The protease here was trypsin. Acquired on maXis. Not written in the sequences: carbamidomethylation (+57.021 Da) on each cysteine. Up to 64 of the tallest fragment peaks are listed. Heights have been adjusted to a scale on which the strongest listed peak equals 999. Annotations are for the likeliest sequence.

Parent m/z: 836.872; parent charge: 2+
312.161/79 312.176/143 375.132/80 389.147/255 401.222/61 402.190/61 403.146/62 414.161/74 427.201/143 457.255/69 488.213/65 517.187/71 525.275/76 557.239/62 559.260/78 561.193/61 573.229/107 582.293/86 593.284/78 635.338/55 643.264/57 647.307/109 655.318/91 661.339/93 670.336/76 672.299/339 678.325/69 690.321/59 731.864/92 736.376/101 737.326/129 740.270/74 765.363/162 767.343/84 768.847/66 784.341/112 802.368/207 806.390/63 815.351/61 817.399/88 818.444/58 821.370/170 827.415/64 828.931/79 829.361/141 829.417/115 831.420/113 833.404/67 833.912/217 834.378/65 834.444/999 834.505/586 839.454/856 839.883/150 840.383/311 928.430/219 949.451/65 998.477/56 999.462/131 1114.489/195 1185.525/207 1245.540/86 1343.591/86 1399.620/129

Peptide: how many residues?
A total of 15 residues.

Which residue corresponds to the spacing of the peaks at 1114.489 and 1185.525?
Gap of 71.036 observed, consistent with residue mass 71.037 for alanine (A).

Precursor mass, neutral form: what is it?
It is 1671.729 Da, since (m/z − 1.00728) × 2 gives that value.

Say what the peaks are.
678.33 [y(6)], 765.36 [y(7)], 928.43 [y(8)], 999.46 [y(9)], 1114.49 [y(10)], 1185.53 [y(11)], 1399.62 [y(13)], 389.15 [b(3)], 488.21 [b(4)], 559.26 [b(5)]

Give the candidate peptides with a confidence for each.
1. LCDVADAYSSDETVK: firm